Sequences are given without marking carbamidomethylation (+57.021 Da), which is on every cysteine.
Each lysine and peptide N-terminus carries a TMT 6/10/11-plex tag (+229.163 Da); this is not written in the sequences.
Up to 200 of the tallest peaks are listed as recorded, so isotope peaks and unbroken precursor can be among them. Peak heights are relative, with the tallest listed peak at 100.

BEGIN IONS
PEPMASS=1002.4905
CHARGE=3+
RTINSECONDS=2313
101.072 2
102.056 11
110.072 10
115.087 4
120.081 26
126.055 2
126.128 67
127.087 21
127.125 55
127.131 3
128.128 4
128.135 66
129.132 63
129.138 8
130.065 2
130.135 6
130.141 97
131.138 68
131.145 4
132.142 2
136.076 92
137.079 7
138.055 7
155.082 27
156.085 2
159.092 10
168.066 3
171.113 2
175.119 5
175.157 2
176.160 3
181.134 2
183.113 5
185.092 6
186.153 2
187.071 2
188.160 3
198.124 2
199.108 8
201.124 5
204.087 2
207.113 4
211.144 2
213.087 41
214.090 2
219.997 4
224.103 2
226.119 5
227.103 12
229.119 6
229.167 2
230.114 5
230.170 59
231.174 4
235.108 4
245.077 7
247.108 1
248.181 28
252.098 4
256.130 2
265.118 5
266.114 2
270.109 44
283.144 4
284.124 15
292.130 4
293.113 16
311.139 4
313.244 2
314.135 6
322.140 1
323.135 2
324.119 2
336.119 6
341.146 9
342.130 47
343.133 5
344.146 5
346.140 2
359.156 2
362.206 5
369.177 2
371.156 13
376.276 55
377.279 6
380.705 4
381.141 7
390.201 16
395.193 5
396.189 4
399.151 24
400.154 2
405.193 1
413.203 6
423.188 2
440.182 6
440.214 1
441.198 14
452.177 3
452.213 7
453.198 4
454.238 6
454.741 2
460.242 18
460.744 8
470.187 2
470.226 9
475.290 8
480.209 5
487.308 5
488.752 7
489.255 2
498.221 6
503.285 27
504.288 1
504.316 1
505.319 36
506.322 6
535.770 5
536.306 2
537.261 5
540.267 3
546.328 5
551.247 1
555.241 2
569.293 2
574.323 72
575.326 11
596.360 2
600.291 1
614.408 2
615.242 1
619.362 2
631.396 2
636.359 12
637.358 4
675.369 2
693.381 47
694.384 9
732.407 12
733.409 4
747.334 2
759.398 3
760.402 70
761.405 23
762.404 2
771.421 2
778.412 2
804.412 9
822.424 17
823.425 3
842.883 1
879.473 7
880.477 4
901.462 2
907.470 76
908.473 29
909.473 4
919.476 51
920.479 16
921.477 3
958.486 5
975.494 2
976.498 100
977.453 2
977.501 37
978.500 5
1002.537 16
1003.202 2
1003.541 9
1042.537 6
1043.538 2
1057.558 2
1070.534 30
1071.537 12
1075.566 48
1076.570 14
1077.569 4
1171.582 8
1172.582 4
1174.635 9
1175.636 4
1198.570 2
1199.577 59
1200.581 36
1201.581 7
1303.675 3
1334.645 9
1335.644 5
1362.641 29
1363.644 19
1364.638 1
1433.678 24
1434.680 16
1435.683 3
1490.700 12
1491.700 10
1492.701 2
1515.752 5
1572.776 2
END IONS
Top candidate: CLAWFYEYAGPDEVVGPEGMEK
P(correct): 99%
Next best: none close
Modifications: only the fixed ones; Elemental formula: C132[13C]8H203N27[15N]2O40S2; Calculated mass: 3004.4393 Da; Matched intensity: 89%; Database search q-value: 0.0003; Protein's organism: Homo sapiens; Neutral mass: 3004.450 Da; Order not fixed by the main ion series: P11-D12
Matched peaks: 102.056 -> imm. E, 120.081 -> imm. F, 126.128 -> tag reporter, 127.087 -> int. GP-CO, 127.125 -> tag reporter, 127.131 -> tag reporter, 128.128 -> tag reporter, 128.135 -> tag reporter, 129.132 -> tag reporter, 129.138 -> tag reporter, 130.135 -> tag reporter, 130.141 -> tag reporter, 131.138 -> tag reporter, 131.145 -> tag reporter, 132.142 -> tag reporter+i, 136.076 -> imm. Y, 137.079 -> imm. Y+i, 155.082 -> int. GP, 156.085 -> int. GP+i, 159.092 -> imm. W, 185.092 -> int. PD-CO, 187.071 -> int. EG, 199.108 -> int. PE-CO, 201.124 -> int. EV-CO, 207.113 -> int. YA-CO, 213.087 -> int. PD, 214.090 -> int. PD+i, 226.119 -> int. AGP, 227.103 -> int. PE, 229.119 -> int. EV, 230.170 -> intact tag, 231.174 -> intact tag+i, 235.108 -> int. YA, 245.077 -> int. DE, 265.118 -> int. YE-CO, 266.114 -> int. GPE-H2O, 270.109 -> int. GPD, 283.144 -> int. FY-CO, 284.124 -> int. GPE, 292.130 -> int. YAG, 293.113 -> int. YE, 311.139 -> int. FY, 324.119 -> int. PDE-H2O, 341.146 -> int. AGPD, 342.130 -> int. PDE, 343.133 -> int. PDE+i, 344.146 -> int. DEV, 362.206 -> a1, 376.276 -> y1, 377.279 -> y1+i, 390.201 -> b1, 399.151 -> int. GPDE, 400.154 -> int. GPDE+i, 405.193 -> int. AWF, 440.182 -> int. FYE, 441.198 -> int. PDEV, 460.242 -> y6²⁺, 460.744 -> y6²⁺+i, 475.290 -> a2, 487.308 -> y2-H2O, 488.752 -> y7²⁺, 489.255 -> y7²⁺+i, 503.285 -> b2, 504.288 -> b2+i, 505.319 -> y2, 506.322 -> y2+i, 540.267 -> int. PDEVV, 546.328 -> a3, 574.323 -> b3, 575.326 -> b3+i, 636.359 -> y3, 637.358 -> y3+i, 675.369 -> y4-H2O, 693.381 -> y4, 694.384 -> y4+i, 732.407 -> a4, 733.409 -> a4+i, 760.402 -> b4, 761.405 -> b4+i, 762.404 -> b4+2i, 804.412 -> y5-H2O, 822.424 -> y5, 823.425 -> y5+i, 879.473 -> a5, 880.477 -> a5+i, 901.462 -> y6-H2O, 907.470 -> b5, 908.473 -> b5+i, 909.473 -> b5+2i, 919.476 -> y6, 920.479 -> y6+i, 921.477 -> y6+2i, 958.486 -> y7-H2O, 976.498 -> y7, 977.501 -> y7+i, 978.500 -> y7+2i, 1042.537 -> a6, 1043.538 -> a6+i, 1057.558 -> y8-H2O, 1070.534 -> b6, 1071.537 -> b6+i, 1075.566 -> y8, 1076.570 -> y8+i, 1077.569 -> y8+2i, 1171.582 -> a7, 1172.582 -> a7+i, 1174.635 -> y9, 1175.636 -> y9+i, 1199.577 -> b7, 1200.581 -> b7+i, 1201.581 -> b7+2i, 1303.675 -> y10, 1334.645 -> a8, 1335.644 -> a8+i, 1362.641 -> b8, 1363.644 -> b8+i, 1364.638 -> b8+2i, 1433.678 -> b9, 1434.680 -> b9+i, 1435.683 -> b9+2i, 1490.700 -> b10, 1491.700 -> b10+i, 1492.701 -> b10+2i, 1515.752 -> y12, 1572.776 -> y13

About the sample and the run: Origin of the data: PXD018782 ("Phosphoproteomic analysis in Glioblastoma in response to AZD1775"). Origin (species): Homo sapiens. The enzyme used for digestion was trypsin. Note that fragmentation was by HCD.